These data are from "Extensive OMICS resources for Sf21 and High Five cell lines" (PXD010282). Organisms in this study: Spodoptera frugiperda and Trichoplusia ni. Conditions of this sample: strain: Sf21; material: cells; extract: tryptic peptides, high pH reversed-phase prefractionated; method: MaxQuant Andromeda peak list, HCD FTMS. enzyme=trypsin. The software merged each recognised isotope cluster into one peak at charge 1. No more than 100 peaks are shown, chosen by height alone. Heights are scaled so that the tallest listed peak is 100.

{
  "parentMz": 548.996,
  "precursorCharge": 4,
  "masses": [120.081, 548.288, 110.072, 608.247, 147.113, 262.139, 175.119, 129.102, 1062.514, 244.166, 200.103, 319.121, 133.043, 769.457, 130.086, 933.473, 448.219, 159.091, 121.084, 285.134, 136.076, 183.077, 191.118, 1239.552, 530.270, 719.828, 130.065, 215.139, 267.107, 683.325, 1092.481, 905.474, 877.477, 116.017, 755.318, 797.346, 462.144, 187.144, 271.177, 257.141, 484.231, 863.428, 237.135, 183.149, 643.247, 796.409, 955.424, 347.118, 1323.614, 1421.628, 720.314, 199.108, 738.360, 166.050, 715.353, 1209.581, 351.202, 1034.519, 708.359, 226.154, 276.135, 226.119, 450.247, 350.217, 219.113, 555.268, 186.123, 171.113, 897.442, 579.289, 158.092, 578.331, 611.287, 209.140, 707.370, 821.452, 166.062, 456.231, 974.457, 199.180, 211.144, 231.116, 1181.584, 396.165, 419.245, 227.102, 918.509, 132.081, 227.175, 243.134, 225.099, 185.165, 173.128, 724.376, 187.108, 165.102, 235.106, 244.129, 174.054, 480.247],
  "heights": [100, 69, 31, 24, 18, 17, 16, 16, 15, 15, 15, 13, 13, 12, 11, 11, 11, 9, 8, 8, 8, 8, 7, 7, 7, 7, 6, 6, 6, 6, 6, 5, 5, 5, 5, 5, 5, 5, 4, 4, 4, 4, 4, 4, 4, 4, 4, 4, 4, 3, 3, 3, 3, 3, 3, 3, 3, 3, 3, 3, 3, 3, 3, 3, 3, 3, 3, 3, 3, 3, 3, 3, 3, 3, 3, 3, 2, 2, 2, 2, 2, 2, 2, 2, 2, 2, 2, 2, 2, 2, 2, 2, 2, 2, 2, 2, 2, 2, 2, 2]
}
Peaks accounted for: [(147.113, "y1"), (262.139, "y2"), (448.219, "y3"), (608.247, "y4"), (755.318, "y5"), (200.103, "b2"), (484.231, "b4"), (555.268, "b5"), (683.325, "b6"), (796.409, "b7"), (933.473, "b8"), (1062.514, "b9"), (1209.581, "b10"), (1323.614, "b11"), (719.828, "b12 2+"), (129.102, "y1-H2O"), (130.086, "y1-NH3"), (244.129, "y2-H2O"), (183.077, "b2-NH3"), (1421.628, "b12-NH3"), (905.474, "a8"), (1034.519, "a9"), (1181.584, "a10"), (257.141, "internal FH-CO"), (267.107, "internal HE"), (276.135, "internal QF"), (285.134, "internal FH"), (319.121, "internal C[+57.0215]W-CO"), (347.118, "internal C[+57.0215]W"), (450.247, "internal HAQI"), (462.144, "internal C[+57.0215]WD"), (110.072, "imm. H"), (120.081, "imm. F"), (133.043, "imm. C(cam)"), (159.091, "imm. W"), (121.084, "imm. F M+1")]
Best match: AQFHAQIHEFNDFC[+57.0215]WDK
Probability correct: 0.99
PTMs: carbamidomethylation on C14
Monoisotopic mass: 2191.9534 Da
Share of listed intensity explained: 56%
Cleavages seen: 14 of 16
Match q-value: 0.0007
From protein: Mitochondrial import inner membrane translocase subunit (LOC118263697, A0A2H1WSH8)
Organism: Spodoptera frugiperda
Observed mass: 2191.955 Da
Order not fixed by the main ion series: A1-Q2, F3-H4